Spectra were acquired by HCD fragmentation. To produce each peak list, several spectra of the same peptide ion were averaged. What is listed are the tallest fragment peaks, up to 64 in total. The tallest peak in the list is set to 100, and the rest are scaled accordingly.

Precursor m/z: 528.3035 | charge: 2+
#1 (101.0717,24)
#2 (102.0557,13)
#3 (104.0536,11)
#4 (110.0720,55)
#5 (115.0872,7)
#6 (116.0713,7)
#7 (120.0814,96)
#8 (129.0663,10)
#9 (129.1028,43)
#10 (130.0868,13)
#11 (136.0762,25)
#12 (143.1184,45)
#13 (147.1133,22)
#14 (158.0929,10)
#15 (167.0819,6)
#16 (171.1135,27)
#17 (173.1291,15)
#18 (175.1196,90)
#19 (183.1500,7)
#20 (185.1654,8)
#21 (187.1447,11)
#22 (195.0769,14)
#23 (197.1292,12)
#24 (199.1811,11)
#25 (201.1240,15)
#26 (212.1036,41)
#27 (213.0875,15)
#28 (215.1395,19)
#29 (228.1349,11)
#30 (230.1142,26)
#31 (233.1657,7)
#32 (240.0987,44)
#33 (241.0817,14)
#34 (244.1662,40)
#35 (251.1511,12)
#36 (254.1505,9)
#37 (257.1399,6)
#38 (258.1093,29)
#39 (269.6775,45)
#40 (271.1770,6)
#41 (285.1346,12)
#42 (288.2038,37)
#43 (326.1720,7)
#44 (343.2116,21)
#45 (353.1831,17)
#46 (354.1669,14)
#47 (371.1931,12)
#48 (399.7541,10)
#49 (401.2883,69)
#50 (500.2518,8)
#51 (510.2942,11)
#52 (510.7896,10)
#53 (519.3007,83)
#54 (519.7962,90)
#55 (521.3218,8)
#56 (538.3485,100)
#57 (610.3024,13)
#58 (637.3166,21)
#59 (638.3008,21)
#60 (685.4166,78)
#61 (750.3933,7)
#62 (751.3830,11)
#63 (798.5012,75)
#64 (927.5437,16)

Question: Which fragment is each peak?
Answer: 101.0717 [a1], 102.0557 [E immonium], 110.0720 [H immonium], 120.0814 [F immonium], 158.0929 [y1-17], 175.1196 [y1], 230.1142 [a2], 240.0987 [b2-18], 241.0817 [b2-17], 251.1511 [internal HL], 257.1399 [internal FH-28], 258.1093 [b2], 269.6775 [y4^2], 271.1770 [y2-17], 285.1346 [internal FH], 288.2038 [y2], 343.2116 [y5^2], 353.1831 [b3-18], 354.1669 [b3-17], 371.1931 [b3], 399.7541 [y6^2], 401.2883 [y3], 500.2518 [b4-18], 519.3007 [precursor-18^2], 519.7962 [precursor-17^2], 521.3218 [y4-17], 538.3485 [y4], 637.3166 [b5-18], 638.3008 [b5-17], 685.4166 [y5], 750.3933 [b6-18], 751.3830 [b6-17], 798.5012 [y6], 927.5437 [y7]

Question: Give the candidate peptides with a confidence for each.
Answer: QELFHLIR (prob. 99%)